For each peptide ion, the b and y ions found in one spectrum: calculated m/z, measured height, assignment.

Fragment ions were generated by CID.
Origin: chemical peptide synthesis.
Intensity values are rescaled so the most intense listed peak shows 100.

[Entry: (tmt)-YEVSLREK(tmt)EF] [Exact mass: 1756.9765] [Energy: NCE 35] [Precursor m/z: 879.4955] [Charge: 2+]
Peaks
393.234; 11 b1
489.285; 2 b6^2
522.276; 30 b2
553.806; 1 b7^2
569.327; 3 y7^2
618.861; 33 y8^2
621.345; 12 b3
652.387; 21 y3
683.382; 5 y9^2
708.377; 8 b4
732.435; 39 b8^2
781.429; 13 y4
796.956; 100 b9^2
821.461; 9 b5
937.530; 8 y5
977.562; 11 b6
1050.615; 7 y6
1106.604; 16 b7
1137.646; 17 y7
1236.715; 20 y8
1365.758; 13 y9
//

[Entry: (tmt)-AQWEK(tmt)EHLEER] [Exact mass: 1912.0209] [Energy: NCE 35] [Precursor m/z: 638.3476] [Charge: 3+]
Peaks
301.207; 2 b1
304.162; 26 y2
429.266; 2 b2
546.288; 5 y4
551.326; 5 b5^2
585.327; 21 y7^2
615.345; 21 b3
683.347; 14 y5
684.377; 19 b7^2
740.919; 9 b8^2
742.888; 5 y9^2
744.388; 9 b4
805.441; 100 b9^2
806.918; 14 y10^2
812.390; 2 y6
869.962; 28 b10^2
//

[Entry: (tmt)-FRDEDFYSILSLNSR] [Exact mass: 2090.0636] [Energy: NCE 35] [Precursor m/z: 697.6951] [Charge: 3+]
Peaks
262.151; 1 y2
267.173; 2 b2^2
288.659; 5 y5^2
324.687; 20 b3^2
376.194; 5 y3
377.239; 2 b1
389.208; 14 b4^2
446.722; 100 b5^2
489.278; 10 y4
520.256; 13 b6^2
576.310; 41 y5
601.788; 27 b7^2
645.304; 41 b8^2
648.367; 2 b3
689.394; 28 y6
701.846; 8 b9^2
758.388; 34 b10^2
801.904; 6 b11^2
802.478; 17 y7
858.446; 3 b12^2
889.510; 22 y8
892.436; 2 b5
915.467; 8 b13^2
958.983; 6 b14^2
1039.505; 3 b6
1052.573; 6 y9
1199.642; 35 y10
1202.568; 3 b7
1289.600; 2 b8
1314.669; 3 y11
1402.684; 3 b9
1443.711; 3 y12
//

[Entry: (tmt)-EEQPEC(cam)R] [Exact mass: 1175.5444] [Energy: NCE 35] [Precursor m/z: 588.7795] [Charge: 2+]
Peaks
175.119; 5 y1
335.150; 79 y2
359.213; 19 b1
464.192; 1 y3
488.255; 45 b2
561.245; 23 y4
616.314; 64 b3
689.304; 23 y5
713.367; 5 b4
818.346; 17 y6
842.409; 100 b5
1002.440; 13 b6
//

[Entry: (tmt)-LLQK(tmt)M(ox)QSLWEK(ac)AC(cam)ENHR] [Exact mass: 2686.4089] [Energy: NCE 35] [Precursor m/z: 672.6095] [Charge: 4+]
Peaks
213.614; 1 y3^2
278.135; 1 y4^2
312.178; 4 y2
343.254; 18 b1
358.151; 11 y5^2
393.669; 11 y6^2
424.524; 2 y9^3
426.221; 11 y3
456.338; 8 b2
462.219; 2 y10^3
471.331; 23 b4^2
478.722; 24 y7^2
491.230; 4 y11^3
533.916; 10 y12^3
543.243; 16 y8^2
544.849; 14 b5^2
555.263; 20 y4
582.928; 2 y13^3
584.397; 8 b3
608.878; 14 b6^2
634.702; 10 b11^3
636.283; 33 y9^2
652.394; 82 b7^2
658.381; 39 b12^3
692.825; 5 y10^2
702.014; 7 y14^3
708.936; 100 b8^2
711.725; 4 b13^3
715.294; 64 y5
736.341; 7 y11^2
744.700; 6 y15^3
754.739; 4 b14^3
782.395; 7 y16^3
786.331; 64 y6
792.753; 5 b15^3
800.370; 7 y12^2
801.976; 56 b9^2
838.440; 18 b16^3
866.497; 41 b10^2
873.888; 8 y13^2
941.655; 3 b4
951.550; 27 b11^2
956.437; 31 y7
987.068; 12 b12^2
1067.084; 5 b13^2
1085.479; 19 y8
1088.690; 2 b5
1116.546; 1 y15^2
1131.605; 4 b14^2
1173.088; 2 y16^2
1188.626; 11 b15^2
1271.559; 6 y9
//

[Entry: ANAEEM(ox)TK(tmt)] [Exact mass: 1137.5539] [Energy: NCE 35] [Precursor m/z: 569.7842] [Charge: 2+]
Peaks
186.087; 8 b2
257.124; 7 b3
376.276; 44 y1
377.204; 10 y4^2
386.167; 14 b4
441.726; 4 y5^2
477.323; 100 y2
515.210; 19 b5
534.266; 9 y7^2
624.359; 44 y3
662.245; 11 b6
753.401; 51 y4
763.293; 11 b7
882.444; 19 y5
953.481; 6 y6
//

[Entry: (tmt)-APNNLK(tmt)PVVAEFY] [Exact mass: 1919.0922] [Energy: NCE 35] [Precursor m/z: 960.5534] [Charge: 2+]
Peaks
301.207; 6 b1
329.150; 1 y2
512.303; 1 b3
548.848; 16 b6^2
597.374; 3 b7^2
626.346; 5 b4
628.298; 2 y5
646.908; 32 b8^2
647.884; 4 y9^2
696.442; 21 b9^2
731.961; 32 b10^2
739.430; 6 b5
761.927; 2 y11^2
796.482; 100 b11^2
810.453; 4 y12^2
824.419; 6 y7
870.016; 44 b12^2
1096.688; 20 b6
1181.677; 6 y8
1292.809; 5 b8
1294.761; 2 y9
1391.877; 2 b9
1408.804; 1 y10
1462.915; 1 b10
1619.899; 7 y12
//